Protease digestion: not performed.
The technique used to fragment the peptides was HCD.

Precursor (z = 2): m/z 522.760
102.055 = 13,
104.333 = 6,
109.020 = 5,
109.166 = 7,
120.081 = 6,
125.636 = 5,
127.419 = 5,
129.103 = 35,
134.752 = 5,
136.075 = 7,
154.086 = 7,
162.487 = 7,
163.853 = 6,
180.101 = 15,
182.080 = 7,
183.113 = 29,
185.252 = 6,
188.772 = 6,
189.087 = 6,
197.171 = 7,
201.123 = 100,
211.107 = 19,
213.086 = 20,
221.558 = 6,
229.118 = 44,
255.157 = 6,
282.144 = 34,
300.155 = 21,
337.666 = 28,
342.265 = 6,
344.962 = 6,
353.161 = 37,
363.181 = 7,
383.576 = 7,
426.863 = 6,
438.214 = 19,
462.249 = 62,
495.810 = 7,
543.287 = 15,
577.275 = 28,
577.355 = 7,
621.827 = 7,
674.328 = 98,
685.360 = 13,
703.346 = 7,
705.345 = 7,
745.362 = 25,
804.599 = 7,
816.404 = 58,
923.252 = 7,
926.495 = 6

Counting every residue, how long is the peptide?
Peptide length = 10 residues.

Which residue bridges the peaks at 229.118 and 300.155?
The difference is 71.037, which corresponds to alanine (A), residue mass 71.037.

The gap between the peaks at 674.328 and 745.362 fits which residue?
Here the gap is 71.034, a match for alanine (A) with its residue mass of 71.037.

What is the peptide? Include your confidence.
1. EVAAPDVGRM [secure, 99%]

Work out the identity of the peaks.
m/z 201.123: a2
m/z 674.328: y6
m/z 462.249: y4
m/z 816.404: y8
m/z 229.118: b2
m/z 282.144: b3-H2O
m/z 337.666: y6^2+
m/z 577.275: y5
m/z 745.362: y7
m/z 300.155: b3
m/z 213.086: PD internal
m/z 211.107: b2-H2O
m/z 102.055: a1
m/z 363.181: y3